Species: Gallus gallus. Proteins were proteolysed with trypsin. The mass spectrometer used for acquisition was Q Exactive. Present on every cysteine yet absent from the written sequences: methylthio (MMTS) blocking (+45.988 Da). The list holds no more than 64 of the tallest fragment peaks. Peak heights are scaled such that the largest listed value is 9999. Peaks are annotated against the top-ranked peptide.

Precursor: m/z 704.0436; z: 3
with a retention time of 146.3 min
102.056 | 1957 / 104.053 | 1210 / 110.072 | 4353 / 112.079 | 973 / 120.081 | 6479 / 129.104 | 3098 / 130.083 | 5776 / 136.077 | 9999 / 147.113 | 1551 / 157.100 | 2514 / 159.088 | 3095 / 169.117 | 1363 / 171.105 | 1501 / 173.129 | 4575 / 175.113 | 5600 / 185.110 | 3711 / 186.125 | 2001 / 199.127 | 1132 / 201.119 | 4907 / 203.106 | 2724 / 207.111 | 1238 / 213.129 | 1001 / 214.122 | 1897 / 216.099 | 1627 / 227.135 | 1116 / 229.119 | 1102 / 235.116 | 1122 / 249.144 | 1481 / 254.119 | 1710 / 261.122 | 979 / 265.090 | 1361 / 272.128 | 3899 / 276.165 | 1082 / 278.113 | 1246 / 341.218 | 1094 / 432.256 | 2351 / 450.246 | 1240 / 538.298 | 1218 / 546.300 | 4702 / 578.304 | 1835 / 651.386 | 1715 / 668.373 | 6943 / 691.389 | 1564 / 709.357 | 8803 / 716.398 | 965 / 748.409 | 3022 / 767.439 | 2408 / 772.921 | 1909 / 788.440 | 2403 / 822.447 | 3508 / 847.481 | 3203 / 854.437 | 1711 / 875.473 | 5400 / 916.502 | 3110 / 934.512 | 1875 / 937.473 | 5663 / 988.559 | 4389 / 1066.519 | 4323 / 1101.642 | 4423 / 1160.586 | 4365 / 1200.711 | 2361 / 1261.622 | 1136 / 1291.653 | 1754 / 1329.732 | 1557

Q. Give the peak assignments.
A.
y4: 538.298
y5 +L: 651.386
y6 +H: 788.440
y7 +S: 875.473
y8 +L: 988.559
y9 +L: 1101.642
y10 +V: 1200.711
y13^2 +NTE: 772.921
b2 +TT: 203.106
b3-18: 272.128
imm(E): 102.056
imm(H): 110.072
imm(Y): 136.077

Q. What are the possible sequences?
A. TTSLYNTEVLLSHLSYLR
P(correct): 0.99